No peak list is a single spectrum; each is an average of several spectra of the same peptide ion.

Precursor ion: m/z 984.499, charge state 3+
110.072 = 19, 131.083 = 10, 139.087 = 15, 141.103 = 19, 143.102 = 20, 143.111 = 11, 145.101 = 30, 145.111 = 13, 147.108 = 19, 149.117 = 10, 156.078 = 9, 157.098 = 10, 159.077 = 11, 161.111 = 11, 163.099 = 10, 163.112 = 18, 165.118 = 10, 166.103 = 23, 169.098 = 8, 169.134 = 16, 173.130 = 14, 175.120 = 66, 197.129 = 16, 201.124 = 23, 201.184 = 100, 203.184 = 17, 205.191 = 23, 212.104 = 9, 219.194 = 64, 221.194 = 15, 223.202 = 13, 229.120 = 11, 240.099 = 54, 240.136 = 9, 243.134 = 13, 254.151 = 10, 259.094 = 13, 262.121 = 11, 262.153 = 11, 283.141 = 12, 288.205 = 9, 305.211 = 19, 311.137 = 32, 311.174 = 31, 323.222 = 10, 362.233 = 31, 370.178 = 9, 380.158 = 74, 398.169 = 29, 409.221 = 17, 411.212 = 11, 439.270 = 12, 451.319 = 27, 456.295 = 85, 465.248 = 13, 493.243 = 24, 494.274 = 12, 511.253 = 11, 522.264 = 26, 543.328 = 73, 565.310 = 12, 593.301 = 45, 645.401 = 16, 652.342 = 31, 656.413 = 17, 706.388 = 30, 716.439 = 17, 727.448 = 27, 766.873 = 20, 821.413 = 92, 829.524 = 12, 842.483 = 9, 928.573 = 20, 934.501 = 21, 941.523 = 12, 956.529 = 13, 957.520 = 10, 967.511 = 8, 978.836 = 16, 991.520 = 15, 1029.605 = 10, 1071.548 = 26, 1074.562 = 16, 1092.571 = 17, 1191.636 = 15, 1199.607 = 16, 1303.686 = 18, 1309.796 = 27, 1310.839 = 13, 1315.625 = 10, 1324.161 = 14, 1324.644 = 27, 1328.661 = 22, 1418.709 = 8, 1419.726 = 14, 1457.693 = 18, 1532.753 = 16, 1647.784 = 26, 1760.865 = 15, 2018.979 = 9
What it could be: {"[iTRAQ8plex]-GC[Carbamidomethyl]AIDIGTVIDNDNC[Carbamidomethyl]TSK[iTRAQ8plex]FSR": "very strong"}
Modified residues: an iTRAQ 8-plex tag on the N-terminus, carbamidomethylation on C2, carbamidomethylation on C15 and an iTRAQ 8-plex tag on K18
Chemical formula: C109[13C]14H203N35[15N]2O42S2
Calculated mass: 2950.4738 Da
Intensity explained: 29%
Protein match: UPF0381 protein YiiS (yiiS, P32162)
Position in protein: 12-32
Protein's organism: Escherichia coli
Assigned peaks: 821.413 -> b5, 175.120 -> y1, 593.301 -> b3, 652.342 -> y8^2, 362.233 -> b1, 706.388 -> b4, 1647.784 -> y11, 522.264 -> b2, 934.501 -> b6, 766.873 -> y10^2, 305.211 -> tag ion, 1303.686 -> y8, 409.221 -> y3, 1092.571 -> b8, 978.836 -> parent-17^3, 1074.562 -> b8-18, 1532.753 -> y10, 1760.865 -> y12, 1191.636 -> b9, 991.520 -> b7, 1419.726 -> b11, 494.274 -> a2, 565.310 -> a3, 262.153 -> y2, 1029.605 -> y6, 1418.709 -> y9

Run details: The biological material was derived from Escherichia coli. The data were collected using HCD fragmentation.